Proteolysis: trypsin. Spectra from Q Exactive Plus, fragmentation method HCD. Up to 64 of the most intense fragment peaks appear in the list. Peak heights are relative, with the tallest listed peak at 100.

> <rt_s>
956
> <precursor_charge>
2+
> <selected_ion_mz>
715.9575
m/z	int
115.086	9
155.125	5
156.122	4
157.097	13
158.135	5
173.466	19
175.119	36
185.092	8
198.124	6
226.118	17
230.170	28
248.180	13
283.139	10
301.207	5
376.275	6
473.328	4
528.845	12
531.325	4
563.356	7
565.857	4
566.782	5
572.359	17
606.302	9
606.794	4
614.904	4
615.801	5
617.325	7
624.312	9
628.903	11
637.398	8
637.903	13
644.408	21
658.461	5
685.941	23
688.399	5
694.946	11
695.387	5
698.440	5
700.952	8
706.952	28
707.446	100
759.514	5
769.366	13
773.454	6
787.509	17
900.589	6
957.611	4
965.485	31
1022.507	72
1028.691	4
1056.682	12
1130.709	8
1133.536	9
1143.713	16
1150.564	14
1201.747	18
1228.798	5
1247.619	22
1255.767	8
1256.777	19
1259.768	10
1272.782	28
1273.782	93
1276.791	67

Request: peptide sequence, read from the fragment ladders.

Taking the precursor at m/z 715.9575 with its charge of 2+, we get a neutral mass of 1429.900 Da.

We read the y series from the C-terminus, starting from water plus a proton (19.018):
y1 175.119: +156.101 = R
y? 531.325: +356.206 = a gap, left open
y? 644.408: +113.083 = L/I
y? 773.454: +129.046 = E
y? 1130.709: +357.255 = K(+229.16)
MH+ exceeds the last y ion by 300.20, corresponding to A with the terminal +229.16

b series from the N-terminal end, starting value H+ (1.007):
b1 301.207: +300.200 = A with the terminal +229.16
b2 658.461: +357.254 = K(+229.16)
b3 787.509: +129.048 = E
b4 900.589: +113.080 = L/I
b5 957.611: +57.022 = G
b6 1056.682: +99.071 = V
b7 1143.713: +87.031 = S
From the last b ion to the whole peptide (MH+ - H2O): 269.18 = possibly L/I + R (order not shown)

Across the two ladders, b 1143.713 to the complement of y 175.119: 113.08 = L/I

With a calculated mass of 1429.902 Da, (tmt)-AK(tmt)ELGVSIR is the matched peptide. The masses do not tell L from I, so that choice is not read from the ladders.

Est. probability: 0.99
Labelled peaks: {"y1": 175.119, "whole tag": 230.170, "b1": 301.207, "b6 2+": 528.845, "y5": 531.325, "b7-H2O 2+": 563.356, "y8 2+": 565.857, "b7 2+": 572.359, "b8 2+": 628.903, "y6": 644.408, "b2": 658.461, "parent-H2O 2+": 706.952, "parent-NH3 2+": 707.446, "a3": 759.514, "y7": 773.454, "b3": 787.509, "b4": 900.589, "b5": 957.611, "a6": 1028.691, "b6": 1056.682, "y8": 1130.709, "b7": 1143.713}